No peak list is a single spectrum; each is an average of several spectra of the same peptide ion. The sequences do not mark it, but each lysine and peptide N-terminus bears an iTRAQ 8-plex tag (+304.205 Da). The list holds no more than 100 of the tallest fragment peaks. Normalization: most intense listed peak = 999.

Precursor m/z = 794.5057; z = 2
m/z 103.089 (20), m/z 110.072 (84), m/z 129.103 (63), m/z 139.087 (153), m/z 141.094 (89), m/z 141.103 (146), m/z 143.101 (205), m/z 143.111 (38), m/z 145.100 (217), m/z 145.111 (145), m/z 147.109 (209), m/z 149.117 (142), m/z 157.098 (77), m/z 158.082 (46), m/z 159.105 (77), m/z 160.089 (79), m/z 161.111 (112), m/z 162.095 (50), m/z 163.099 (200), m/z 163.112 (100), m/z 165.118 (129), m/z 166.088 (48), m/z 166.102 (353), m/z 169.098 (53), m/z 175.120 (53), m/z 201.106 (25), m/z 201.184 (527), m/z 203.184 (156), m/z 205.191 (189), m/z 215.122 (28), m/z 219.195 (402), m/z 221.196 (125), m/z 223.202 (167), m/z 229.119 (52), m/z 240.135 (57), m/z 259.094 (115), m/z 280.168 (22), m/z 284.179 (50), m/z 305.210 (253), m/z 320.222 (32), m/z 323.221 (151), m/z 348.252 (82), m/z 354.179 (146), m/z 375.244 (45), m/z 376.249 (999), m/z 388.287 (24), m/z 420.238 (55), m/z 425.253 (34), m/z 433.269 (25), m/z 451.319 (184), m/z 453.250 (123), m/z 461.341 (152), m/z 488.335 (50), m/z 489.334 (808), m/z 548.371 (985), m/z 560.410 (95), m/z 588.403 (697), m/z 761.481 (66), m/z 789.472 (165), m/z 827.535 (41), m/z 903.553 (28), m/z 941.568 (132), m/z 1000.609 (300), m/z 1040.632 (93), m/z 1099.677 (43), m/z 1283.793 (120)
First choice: AIVPAANVPK
Chance of being right: 99%
Close rivals: none close
Modifications: only the fixed ones | Formula: C59[13C]14H126N18[15N]2O18 | Backbone bonds with an ion: 8 of 9 | From protein: DNA repair protein RadA (radA, P24554) | Taxon: Escherichia coli | Stretches of unproven order: none
Ion assignments: y1 (451.319), y2 (548.371), y4 (761.481), y6 (903.553), y7 (1000.609), y8 (1099.677), b1 (376.249), b2 (489.334), b3 (588.403), b6 (827.535), b7 (941.568), b8 (1040.632), a1 (348.252), a2 (461.341), a3 (560.410), int. PA-28 (141.103), int. PA (169.098), int. PAA (240.135), int. PAAN (354.179), int. PAANV (453.250), cleaved tag (305.210)

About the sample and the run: Biological source: Escherichia coli. Peptide fragmentation: HCD.